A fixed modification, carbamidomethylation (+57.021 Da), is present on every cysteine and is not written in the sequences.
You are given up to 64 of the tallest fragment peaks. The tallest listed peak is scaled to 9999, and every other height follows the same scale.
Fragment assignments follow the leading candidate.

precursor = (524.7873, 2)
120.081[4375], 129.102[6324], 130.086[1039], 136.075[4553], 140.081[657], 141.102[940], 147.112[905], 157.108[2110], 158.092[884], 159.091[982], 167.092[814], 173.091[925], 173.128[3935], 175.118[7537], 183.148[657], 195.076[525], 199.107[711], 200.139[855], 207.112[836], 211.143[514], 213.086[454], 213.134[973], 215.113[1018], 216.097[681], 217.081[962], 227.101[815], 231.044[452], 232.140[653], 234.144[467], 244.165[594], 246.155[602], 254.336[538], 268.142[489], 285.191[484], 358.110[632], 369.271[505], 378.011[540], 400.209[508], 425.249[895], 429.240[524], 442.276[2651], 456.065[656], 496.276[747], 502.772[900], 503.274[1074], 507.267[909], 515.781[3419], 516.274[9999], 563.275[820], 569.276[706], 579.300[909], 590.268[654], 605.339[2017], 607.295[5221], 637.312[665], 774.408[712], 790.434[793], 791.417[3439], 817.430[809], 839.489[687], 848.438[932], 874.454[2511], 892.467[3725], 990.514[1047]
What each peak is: 175.118 y1+ | 232.140 y2+ | 442.276 y4+ | 605.339 y5+ | 791.417 y6+ | 892.467 y7+ | 607.295 b4+ | 817.430 b6+ | 874.454 b7+ | 157.108 y1-H2O+ | 158.092 y1-NH3+ | 215.113 y2-NH3+ | 425.249 y4-NH3+ | 590.268 b4-NH3+ | 579.300 a4+ | 515.781 prec-H2O++ | 516.274 prec-NH3++ | 183.148 internal PL-CO | 211.143 internal PL | 136.075 imm(Y) | 159.091 imm(W)
Match: RTWYPLGR
Probability correct: 99%
PTMs: none | Explained intensity: 56% | Cleavages seen: 6 of 7 | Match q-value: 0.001 | Protein: Dolichyl-diphosphooligosaccharide--protein glycosyltransferase subunit STT3 (STT3, P39007) | Protein's organism: Saccharomyces cerevisiae | Observed mass: 1047.560 Da | Cleavage: one end was not made by the enzyme | Stretches of unproven order: P5-L6

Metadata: Material from Saccharomyces cerevisiae was analysed. Conditions of this sample: strain: BY4742 derivative; material: purified oligosaccharyltransferase complex; genotype: OST3 complex only (ost6 deletion, OST3 overexpression, OST4-1D4 tag); extract: tryptic peptides, EndoH deglycosylated. The enzyme used for digestion was trypsin. Fragment spectra were generated by HCD and measured on Q Exactive.